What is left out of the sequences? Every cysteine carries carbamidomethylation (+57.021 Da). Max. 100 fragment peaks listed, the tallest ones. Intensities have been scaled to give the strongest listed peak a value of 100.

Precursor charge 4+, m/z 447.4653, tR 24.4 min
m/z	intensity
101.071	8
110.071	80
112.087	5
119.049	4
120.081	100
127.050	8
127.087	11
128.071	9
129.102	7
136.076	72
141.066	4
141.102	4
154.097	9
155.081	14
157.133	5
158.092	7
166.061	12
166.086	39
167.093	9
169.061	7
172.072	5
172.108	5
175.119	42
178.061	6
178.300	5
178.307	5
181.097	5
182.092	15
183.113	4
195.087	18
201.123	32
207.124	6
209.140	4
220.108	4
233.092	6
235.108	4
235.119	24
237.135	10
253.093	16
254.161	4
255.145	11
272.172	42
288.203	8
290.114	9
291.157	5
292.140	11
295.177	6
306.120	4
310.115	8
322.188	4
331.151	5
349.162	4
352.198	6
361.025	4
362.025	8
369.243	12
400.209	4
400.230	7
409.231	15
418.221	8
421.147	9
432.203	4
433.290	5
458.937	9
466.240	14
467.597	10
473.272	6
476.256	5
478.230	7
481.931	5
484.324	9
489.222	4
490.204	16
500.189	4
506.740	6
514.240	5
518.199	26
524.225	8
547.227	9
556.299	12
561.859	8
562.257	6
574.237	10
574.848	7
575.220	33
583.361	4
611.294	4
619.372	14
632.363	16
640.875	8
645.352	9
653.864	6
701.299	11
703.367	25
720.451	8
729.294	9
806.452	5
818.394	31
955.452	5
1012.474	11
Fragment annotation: 120.08: Imm-F; 110.07: Imm-H; 136.08: Imm-Y; 272.17: y2; 175.12: y1; 818.39: y6; 703.37: y5; 235.12: int. HP; 195.09: int. GH; 253.09: int. HD; 182.09: b2-H2O; 409.23: y3; 466.24: b5-H2O; 556.30: y4; 255.15: y2-NH3; 1012.47: y8; 547.23: int. HDFF; 167.09: int. GH-CO; 101.07: a1; 310.12: int. GHD; 158.09: y1-NH3; 478.23: y7²⁺; 352.20: b4-H2O; 562.26: y9-NH3²⁺; 295.18: b3-H2O; 506.74: y8²⁺; 207.12: int. HP-CO; 172.07: int. GN; 112.09: Imm-R-NH3; 172.11: a2; 955.45: y7; 432.20: int. FFH; 254.16: y2-H2O
Call: QALGNYQGHDFFHPR, probability 99%
Calculated mass: 1785.8336 Da
Precursor mass error: -0.8 ppm
Backbone bonds with an ion: 8 of 14
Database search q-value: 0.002
Protein's organism: Scylla paramamosain
Observed mass: 1785.832 Da

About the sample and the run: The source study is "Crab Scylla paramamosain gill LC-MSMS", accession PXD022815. The sample was sourced from Scylla paramamosain. Protease used: trypsin. Measured on Orbitrap Fusion Lumos (HCD).